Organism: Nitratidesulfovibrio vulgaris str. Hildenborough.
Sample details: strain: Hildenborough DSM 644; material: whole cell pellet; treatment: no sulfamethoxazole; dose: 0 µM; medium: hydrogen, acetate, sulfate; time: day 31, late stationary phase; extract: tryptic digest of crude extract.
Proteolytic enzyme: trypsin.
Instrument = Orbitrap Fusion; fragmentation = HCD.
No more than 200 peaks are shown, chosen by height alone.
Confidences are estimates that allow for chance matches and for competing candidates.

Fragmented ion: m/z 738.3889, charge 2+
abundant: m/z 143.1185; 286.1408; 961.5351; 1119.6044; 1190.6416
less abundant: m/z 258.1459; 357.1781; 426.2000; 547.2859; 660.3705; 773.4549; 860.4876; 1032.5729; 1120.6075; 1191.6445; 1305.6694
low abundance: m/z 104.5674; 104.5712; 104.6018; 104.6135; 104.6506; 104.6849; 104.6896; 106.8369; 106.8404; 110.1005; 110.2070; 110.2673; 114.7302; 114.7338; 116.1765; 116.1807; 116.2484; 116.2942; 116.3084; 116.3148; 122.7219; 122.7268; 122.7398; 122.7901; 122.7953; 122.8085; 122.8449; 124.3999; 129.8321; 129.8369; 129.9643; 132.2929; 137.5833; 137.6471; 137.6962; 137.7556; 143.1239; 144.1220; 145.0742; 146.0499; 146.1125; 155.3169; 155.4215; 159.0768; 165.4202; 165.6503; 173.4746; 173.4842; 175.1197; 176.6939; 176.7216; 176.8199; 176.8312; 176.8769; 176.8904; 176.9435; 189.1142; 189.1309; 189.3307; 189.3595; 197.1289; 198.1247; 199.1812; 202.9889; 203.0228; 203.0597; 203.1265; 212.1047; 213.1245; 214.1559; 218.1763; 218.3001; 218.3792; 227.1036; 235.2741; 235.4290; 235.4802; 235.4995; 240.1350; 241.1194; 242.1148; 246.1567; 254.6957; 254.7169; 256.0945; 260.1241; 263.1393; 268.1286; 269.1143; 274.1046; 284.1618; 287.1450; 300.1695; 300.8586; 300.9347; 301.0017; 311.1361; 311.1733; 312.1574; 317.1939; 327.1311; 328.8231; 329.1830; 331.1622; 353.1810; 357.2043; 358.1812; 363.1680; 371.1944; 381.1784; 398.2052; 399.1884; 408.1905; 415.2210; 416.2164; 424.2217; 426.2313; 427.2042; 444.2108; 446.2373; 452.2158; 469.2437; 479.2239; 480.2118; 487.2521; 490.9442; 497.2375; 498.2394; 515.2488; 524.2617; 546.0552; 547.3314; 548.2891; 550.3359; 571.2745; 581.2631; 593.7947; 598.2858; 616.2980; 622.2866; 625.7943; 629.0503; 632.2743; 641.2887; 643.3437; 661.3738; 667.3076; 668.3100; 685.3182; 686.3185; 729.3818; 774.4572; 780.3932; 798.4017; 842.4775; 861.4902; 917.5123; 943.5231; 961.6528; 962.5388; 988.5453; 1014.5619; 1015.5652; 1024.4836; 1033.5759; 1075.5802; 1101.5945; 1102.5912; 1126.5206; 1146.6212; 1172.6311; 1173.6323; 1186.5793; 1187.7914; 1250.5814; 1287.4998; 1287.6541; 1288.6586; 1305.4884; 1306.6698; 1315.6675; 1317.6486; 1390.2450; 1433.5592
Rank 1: [+57.0215]-LDASATSILTEAAR
P(correct): 85%
Calculated mass: 1474.7627 Da | Error: +0.3 ppm | Bonds covered: 13 of 13 | Protein: OmpA family protein (DVU_1422, Q72C62) | Protein positions: 263-276 | Species: Nitratidesulfovibrio vulgaris | Measured neutral mass: 1474.763 Da
Fragment annotation:
ion	m/z
a1+	143.1185
a1+ iso1	144.1220
internal AS	159.0768
y1+	175.1197
internal SAT-H2O	242.1148
y2+	246.1567
internal DAS-H2O	256.0945
a2+	258.1459
internal SAT	260.1241
b2-H2O+	268.1286
internal DAS	274.1046
b2+	286.1408
b2+ iso1	287.1450
y3-NH3+	300.1695
y3+	317.1939
a3+	329.1830
internal ASAT	331.1622
b3+	357.1781
b3+ iso1	358.1812
internal LTEA	415.2210
a4+	416.2164
b4-H2O+	426.2000
b4-H2O+ iso1	427.2042
b4+	444.2108
y4+	446.2373
a5+	487.2521
b5-H2O+	497.2375
b5-H2O+ iso1	498.2394
b5+	515.2488
y5+	547.2859
y5+ iso1	548.2891
b6-H2O+	598.2858
b6+	616.2980
y6-NH3+	643.3437
y6+	660.3705
y6+ iso1	661.3738
b7-H2O+	685.3182
b7-H2O+ iso1	686.3185
precursor-H2O++	729.3818
y7+	773.4549
y7+ iso1	774.4572
b8-H2O+	798.4017
y8-H2O+	842.4775
y8+	860.4876
y8+ iso1	861.4902
y9-H2O+	943.5231
y9+	961.5351
y9+ iso1	962.5388
y10-H2O+	1014.5619
y10-H2O+ iso1	1015.5652
y10+	1032.5729
y10+ iso1	1033.5759
y11-H2O+	1101.5945
y11-H2O+ iso1	1102.5912
y11+	1119.6044
y11+ iso1	1120.6075
y12-H2O+	1172.6311
y12-H2O+ iso1	1173.6323
y12+	1190.6416
y12+ iso1	1191.6445
y13-H2O+	1287.6541
y13-H2O+ iso1	1288.6586
y13+	1305.6694
y13+ iso1	1306.6698